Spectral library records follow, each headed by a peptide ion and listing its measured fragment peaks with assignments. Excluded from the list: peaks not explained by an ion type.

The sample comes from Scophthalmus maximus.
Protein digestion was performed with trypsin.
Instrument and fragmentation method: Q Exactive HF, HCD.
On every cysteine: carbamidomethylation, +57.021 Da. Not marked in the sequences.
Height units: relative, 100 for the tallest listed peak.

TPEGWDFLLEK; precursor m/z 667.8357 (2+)
<pre>
120.081,19 "F immonium"
129.102,16 "y1-H2O"
130.086,13 "y1-NH3"
147.113,33 "y1"
159.092,13 "W immonium"
171.113,41 "a2"
181.098,6 "b2-H2O"
199.108,43 "b2"
227.103,19 "PE internal"
258.145,14 "y2-H2O"
276.155,19 "y2"
284.125,6 "PEG internal"
310.140,7 "b3-H2O"
328.150,13 "b3"
385.172,6 "b4"
389.239,17 "y3"
502.324,9 "y4"
585.229,9 "PEGWD internal"
608.305,6 "y10-H2O^2+"
617.313,100 "y10^2+"
649.391,24 "y5"
658.828,11 "precursor-H2O^2+"
686.271,8 "b6"
764.419,23 "y6"
833.349,5 "b7"
928.422,6 "b8-H2O"
950.506,18 "y7"
1007.520,68 "y8"
1118.548,10 "y9-H2O"
1136.564,48 "y9"
</pre>
ID confidence: secure

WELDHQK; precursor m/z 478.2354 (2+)
<pre>
110.071,13 "H immonium"
129.102,24 "y1-H2O"
130.086,8 "y1-NH3"
147.113,14 "y1"
159.092,95 "W immonium"
257.161,7 "y2-H2O"
258.144,10 "y2-NH3"
275.173,9 "y2"
288.134,19 "a2"
316.129,25 "b2"
366.177,6 "LDH internal"
412.229,43 "y3"
469.236,10 "precursor-H2O^2+"
469.722,100 "precursor-NH3^2+"
527.259,14 "y4"
622.332,8 "y5-H2O"
640.340,69 "y5"
681.303,7 "b5"
751.374,17 "y6-H2O"
752.365,9 "y6-NH3"
769.384,56 "y6"
792.331,6 "b6-NH3"
</pre>
ID confidence: secure

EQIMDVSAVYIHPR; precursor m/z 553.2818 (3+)
<pre>
110.071,9 "H immonium"
136.076,100 "Y immonium"
175.119,14 "y1"
240.098,30 "b2-H2O"
258.109,20 "b2"
272.172,25 "y2"
353.182,19 "b3-H2O"
360.158,9 "IMD internal"
409.232,20 "y3"
471.761,8 "y8^2+"
522.314,21 "y4"
578.809,10 "y10^2+"
685.378,54 "y5"
784.447,27 "y6"
855.477,21 "y7"
942.515,31 "y8"
1156.614,8 "y10"
</pre>
ID confidence: secure